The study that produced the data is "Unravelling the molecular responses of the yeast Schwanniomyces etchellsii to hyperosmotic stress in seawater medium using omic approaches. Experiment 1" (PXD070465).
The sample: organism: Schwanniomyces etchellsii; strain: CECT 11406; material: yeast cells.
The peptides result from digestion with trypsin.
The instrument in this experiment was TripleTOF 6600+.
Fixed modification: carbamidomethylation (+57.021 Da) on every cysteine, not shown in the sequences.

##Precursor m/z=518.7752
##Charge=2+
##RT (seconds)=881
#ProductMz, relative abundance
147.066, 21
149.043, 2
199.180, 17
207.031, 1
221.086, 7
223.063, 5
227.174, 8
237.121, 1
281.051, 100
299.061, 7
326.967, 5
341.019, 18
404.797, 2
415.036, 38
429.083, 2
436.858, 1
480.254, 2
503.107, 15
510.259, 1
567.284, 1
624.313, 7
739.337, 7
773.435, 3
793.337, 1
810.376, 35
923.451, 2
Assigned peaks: 480.254 (y4), 567.284 (y5 +S), 624.313 (y6 +G), 739.337 (y7 +D), 810.376 (y8 +A), 923.451 (y9 +I), 227.174 (b2 +LI), 793.337 (y8-NH3), 199.180 (a2), 510.259 (p-NH3++)
Possible sequences:
1. LIADGSASFR (prob. 0.99)
Calculated mass: 1035.5349 Da
Share of listed intensity explained: 26%
Bonds covered: 6 of 9
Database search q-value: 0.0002